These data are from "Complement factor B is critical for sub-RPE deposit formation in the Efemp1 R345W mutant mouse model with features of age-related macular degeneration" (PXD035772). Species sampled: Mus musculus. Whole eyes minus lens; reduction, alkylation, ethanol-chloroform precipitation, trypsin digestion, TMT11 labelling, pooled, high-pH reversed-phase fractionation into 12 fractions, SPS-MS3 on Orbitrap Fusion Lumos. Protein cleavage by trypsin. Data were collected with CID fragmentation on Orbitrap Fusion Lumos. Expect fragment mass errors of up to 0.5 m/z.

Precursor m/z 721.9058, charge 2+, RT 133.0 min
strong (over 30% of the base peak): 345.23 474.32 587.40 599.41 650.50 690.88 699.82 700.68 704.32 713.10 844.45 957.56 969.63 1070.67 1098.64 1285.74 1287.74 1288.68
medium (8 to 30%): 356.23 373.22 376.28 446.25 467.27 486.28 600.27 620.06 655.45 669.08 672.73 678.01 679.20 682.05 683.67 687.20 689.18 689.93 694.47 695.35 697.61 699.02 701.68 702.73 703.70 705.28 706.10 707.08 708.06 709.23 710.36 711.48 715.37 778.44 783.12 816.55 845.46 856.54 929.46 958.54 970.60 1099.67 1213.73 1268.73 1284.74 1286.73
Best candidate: (+229.16)-DEIQEILPTR - confident
Mods: a TMT 6/10/11-plex tag on the N-terminus
Chemical formula: C60[13C]4H108N15[15N]O21
Theoretical neutral mass: 1441.7979 Da
Explained intensity: 49%
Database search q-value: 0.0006
Protein match: Rod cGMP-specific 3',5'-cyclic phosphodiesterase subunit beta (Pde6b, P23440)
Order not shown by the fragments: P8-T9
Identified fragments: 345.23: b(1)+ | 356.23: y(3)-NH3+ | 373.22: y(3)+ | 446.25: a(2)+ | 474.32: b(2)+ | 486.28: y(4)+ | 587.40: b(3)+ | 599.41: y(5)+ | 600.27: y(5)+ 13C | 713.10: precursor-H2O++ | 715.37: b(4)+ | 844.45: b(5)+ | 845.46: b(5)+ 13C | 856.54: y(7)+ | 957.56: b(6)+ | 958.54: b(6)+ 13C | 969.63: y(8)+ | 970.60: y(8)+ 13C | 1070.67: b(7)+ | 1098.64: y(9)+ | 1099.67: y(9)+ 13C | 1268.73: b(9)+